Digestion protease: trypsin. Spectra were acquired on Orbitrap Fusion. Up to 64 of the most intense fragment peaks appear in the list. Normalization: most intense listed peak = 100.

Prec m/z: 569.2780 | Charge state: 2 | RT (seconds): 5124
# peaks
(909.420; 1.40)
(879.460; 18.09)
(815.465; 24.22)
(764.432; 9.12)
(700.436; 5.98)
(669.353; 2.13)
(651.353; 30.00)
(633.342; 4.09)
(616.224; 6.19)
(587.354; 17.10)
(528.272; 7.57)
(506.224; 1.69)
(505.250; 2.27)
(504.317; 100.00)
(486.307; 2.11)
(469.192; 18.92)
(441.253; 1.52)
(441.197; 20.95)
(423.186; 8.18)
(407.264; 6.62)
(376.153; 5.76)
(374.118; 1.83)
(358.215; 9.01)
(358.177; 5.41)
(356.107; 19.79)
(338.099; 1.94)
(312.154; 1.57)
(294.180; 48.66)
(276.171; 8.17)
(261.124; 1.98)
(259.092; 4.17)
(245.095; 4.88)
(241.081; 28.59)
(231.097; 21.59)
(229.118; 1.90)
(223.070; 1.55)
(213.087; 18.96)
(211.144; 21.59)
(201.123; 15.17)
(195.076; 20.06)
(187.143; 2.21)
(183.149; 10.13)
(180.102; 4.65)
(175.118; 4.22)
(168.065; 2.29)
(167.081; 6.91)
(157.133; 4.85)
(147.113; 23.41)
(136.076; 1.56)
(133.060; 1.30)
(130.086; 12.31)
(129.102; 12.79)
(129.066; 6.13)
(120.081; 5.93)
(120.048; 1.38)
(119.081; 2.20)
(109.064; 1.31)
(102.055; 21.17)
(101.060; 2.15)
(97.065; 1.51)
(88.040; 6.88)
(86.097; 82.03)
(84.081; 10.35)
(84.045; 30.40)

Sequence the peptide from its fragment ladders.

Precursor at m/z 569.2780 and 2+, hence neutral mass 1136.541 Da.

The y ladder begins at 19.018 (water plus a proton) and is read from the C-terminus:
y1 147.113: +128.095 = K
y2 294.180: +147.067 = F
y3 407.264: +113.084 = L/I
y4 504.317: +97.053 = P
y5 651.353: +147.036 = M(+15.99)
y6 764.432: +113.079 = L/I
y7 879.460: +115.028 = D
Subtracting the last y ion from MH+: 258.09 = a gap consistent with E + E

b fragments, read from the N-terminus, starting with one proton (1.007):
b2 259.092: +258.085 = a gap consistent with E + E
b3 374.118: +115.026 = D

Sequence with mass gaps: {258.085}DLM(ox)PLFK. Leu and Ile weigh the same, so both are written L.

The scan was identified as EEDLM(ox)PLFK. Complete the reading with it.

EE weighs 258.085, for the gap of 258.085.
Its calculated mass is 1136.542 Da, and the precursor gives 1136.541.

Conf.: 0.99
Fragment ions:
84.045: E-H2O immonium
84.081: K-NH3 immonium
86.097: L/I immonium
88.040: D immonium
102.055: a1
120.081: F immonium
129.102: y1-H2O
130.086: y1-NH3
147.113: y1
183.149: PL-CO internal
201.123: DL-CO internal
211.144: PL internal
229.118: DL internal
231.097: a2
241.081: b2-H2O
245.095: M(ox)P internal
259.092: b2
261.124: LM(ox) internal
276.171: y2-H2O
294.180: y2
356.107: b3-H2O
358.177: LM(ox)P internal
374.118: b3
376.153: DLM(ox) internal
407.264: y3
469.192: b4-H2O
486.307: y4-H2O
504.317: y4
505.250: M(ox)PLF internal
587.354: y5-CH4SO
616.224: b5-H2O
651.353: y5
700.436: y6-CH4SO
764.432: y6
815.465: y7-CH4SO
879.460: y7